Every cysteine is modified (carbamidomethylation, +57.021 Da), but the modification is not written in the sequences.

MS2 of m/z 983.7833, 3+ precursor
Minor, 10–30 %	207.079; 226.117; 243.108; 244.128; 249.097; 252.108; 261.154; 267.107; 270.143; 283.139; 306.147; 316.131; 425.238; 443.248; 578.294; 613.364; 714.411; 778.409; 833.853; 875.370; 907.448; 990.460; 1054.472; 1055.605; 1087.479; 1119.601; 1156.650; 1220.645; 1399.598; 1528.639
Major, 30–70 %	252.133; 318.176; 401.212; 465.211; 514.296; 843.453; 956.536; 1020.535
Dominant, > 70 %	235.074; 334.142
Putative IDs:
* MSVLNQNHNM[Dioxidation]FDEHTVLETVLM[Oxidation]GNK [20%]
* M[Dioxidation]SVLNQNHNMFDEHTVLETVLM[Oxidation]GNK [15%]
* none of these [65%]
Too few site-determining ions to place the modification firmly.
Neutral mass: 2948.328 Da
Matched peaks (best match): 244.128: y2-NH3, 261.154: y2, 318.176: y3, 401.212: y4-CH4SO, 443.248: int. TVLE, 465.211: y4, 514.296: y5-CH4SO, 578.294: y5, 613.364: y6-CH4SO, 714.411: y7-CH4SO, 778.409: y7, 843.453: y8-CH4SO, 907.448: y8, 956.536: y9-CH4SO, 1020.535: y9, 1055.605: y10-CH4SO, 1119.601: y10, 1156.650: y11-CH4SO, 1220.645: y11

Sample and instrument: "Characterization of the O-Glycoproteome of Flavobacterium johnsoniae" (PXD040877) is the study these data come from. Species sampled: Flavobacterium johnsoniae UW101. Sample conditions: strain: UW101; material: soluble fraction; extract: SDS-PAGE gel bands, trypsin digest. Protease used: trypsin. The experiment used Orbitrap Fusion Lumos as its mass spectrometer.